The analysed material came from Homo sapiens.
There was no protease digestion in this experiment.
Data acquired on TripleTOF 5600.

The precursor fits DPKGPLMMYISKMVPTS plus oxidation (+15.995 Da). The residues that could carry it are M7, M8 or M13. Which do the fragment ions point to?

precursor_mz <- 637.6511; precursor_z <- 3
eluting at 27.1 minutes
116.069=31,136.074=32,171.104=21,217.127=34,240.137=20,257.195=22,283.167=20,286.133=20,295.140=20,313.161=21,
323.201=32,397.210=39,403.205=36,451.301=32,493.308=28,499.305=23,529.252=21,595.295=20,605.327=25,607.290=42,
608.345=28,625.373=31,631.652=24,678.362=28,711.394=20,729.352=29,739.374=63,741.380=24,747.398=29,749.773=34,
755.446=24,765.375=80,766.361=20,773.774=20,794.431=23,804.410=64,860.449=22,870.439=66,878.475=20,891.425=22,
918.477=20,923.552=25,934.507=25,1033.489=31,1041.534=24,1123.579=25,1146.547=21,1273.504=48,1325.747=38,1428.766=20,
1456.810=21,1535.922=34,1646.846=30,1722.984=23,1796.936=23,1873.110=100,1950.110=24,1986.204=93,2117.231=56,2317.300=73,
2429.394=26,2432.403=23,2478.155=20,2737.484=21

Position of the modification: M13. Written out: DPKGPLMMYISKM[Oxidation]VPTS. The site that agrees with y7 at 765.375, b8 at 870.439 and b9 at 1033.489 is M13 and not M8. Modification at M13 explains b7 at 739.374, y7 at 765.375 and b8 at 870.439; modification at M7 does not.

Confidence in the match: 0.99
Peak labels: 136.074 is Y immonium | 286.133 is y3-H2O | 403.205 is y4 | 493.308 is PKGPL internal | 608.345 is b6 | 631.652 is precursor-H2O^3 | 678.362 is y6 | 711.394 is a7 | 739.374 is b7 | 747.398 is y7-H2O | 765.375 is y7 | 804.410 is b14^2 | 860.449 is y8-H2O | 870.439 is b8 | 878.475 is y8 | 1033.489 is b9 | 1041.534 is y9 | 1146.547 is b10